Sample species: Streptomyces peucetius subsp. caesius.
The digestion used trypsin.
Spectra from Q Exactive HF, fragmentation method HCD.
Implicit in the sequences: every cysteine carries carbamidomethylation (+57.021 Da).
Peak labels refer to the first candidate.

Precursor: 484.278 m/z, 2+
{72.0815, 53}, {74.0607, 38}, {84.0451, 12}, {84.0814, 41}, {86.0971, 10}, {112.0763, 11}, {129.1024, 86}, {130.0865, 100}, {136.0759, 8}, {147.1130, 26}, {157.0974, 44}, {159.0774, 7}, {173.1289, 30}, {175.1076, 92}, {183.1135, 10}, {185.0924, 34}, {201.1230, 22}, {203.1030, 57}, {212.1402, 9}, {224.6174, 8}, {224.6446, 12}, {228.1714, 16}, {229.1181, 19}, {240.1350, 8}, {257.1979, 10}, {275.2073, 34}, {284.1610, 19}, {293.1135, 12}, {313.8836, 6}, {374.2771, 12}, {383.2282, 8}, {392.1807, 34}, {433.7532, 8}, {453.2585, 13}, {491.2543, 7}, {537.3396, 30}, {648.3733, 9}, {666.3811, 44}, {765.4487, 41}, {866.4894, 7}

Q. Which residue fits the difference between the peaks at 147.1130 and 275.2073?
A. The separation is 128.0943, consistent with lysine (K) at residue mass 128.0950.

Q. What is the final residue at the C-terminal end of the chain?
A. K, lysine.

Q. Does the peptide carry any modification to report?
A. No, there is none to report.

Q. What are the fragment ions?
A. 72.0815: imm. V, 74.0607: a1, 84.0451: imm. E-H2O, 84.0814: imm. K-NH3, 129.1024: y1-H2O, 130.0865: y1-NH3, 136.0759: imm. Y, 147.1130: y1, 173.1289: int. TV-CO, 175.1076: a2, 183.1135: int. TV-H2O, 185.0924: b2-H2O, 201.1230: int. TV, 203.1030: b2, 228.1714: int. VK, 229.1181: int. VE, 257.1979: y2-H2O, 275.2073: y2, 284.1610: b3-H2O, 293.1135: int. EY, 374.2771: y3, 383.2282: y6++, 392.1807: int. VEY, 433.7532: y7++, 537.3396: y4, 648.3733: y5-H2O, 666.3811: y5, 765.4487: y6, 866.4894: y7

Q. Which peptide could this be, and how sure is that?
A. TTVEYVKK [very strong, 99%]